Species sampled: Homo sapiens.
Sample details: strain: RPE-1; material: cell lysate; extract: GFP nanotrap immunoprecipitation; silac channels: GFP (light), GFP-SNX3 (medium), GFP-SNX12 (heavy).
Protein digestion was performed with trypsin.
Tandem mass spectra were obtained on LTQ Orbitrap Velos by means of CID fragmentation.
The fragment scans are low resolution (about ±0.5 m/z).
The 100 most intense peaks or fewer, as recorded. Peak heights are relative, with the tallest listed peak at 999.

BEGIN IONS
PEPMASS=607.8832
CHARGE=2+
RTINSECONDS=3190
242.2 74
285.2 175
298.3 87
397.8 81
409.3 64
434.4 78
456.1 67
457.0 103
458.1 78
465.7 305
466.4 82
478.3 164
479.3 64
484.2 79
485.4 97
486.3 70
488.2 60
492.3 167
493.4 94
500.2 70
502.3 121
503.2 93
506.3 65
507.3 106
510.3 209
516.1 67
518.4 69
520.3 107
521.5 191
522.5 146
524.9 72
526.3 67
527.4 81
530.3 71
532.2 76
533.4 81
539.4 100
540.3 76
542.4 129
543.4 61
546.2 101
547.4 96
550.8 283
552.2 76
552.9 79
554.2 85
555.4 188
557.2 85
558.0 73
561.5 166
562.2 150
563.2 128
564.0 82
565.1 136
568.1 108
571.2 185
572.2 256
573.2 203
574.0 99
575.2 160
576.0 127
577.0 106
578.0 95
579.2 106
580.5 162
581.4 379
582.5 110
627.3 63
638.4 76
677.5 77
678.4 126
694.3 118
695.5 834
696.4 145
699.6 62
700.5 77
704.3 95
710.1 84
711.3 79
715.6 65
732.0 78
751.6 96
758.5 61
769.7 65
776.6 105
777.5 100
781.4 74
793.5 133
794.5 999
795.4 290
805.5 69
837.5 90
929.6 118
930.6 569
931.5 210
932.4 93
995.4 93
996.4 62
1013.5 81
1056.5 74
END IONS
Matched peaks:
ion	m/z
y2 +IR[+10.0083]	298.3
y3 +K[+8.0142]	434.4
y4 +F	581.4
y5 +N	695.5
y6 +V	794.5
y6++	397.8
y7 +K[+8.0142]	930.6
y7++	465.7
y9++ +GI	550.8
b3 +NGI	285.2
b5 +K[+8.0142]V	520.3
b7 +NF	781.4
y5-H2O	677.5
y5-NH3	678.4
b5-H2O	502.3
y4 iso1	582.5
y5 iso1	696.4
y6 iso1	795.4
y7 iso1	931.5
Peptide call: NGIK[+8.0142]VNFK[+8.0142]IR[+10.0083]
Estimated confidence: 0.99
Competing matches: none found
Mods: a heavy SILAC label on K4, a heavy SILAC label on K8 and a heavy SILAC label on R10; Calculated mass: 1213.7505 Da; Bond coverage: 7 of 9; Protein's organism: Aequorea victoria; Observed mass: 1213.752 Da; Order taken from the database: G2-I3, I9-R10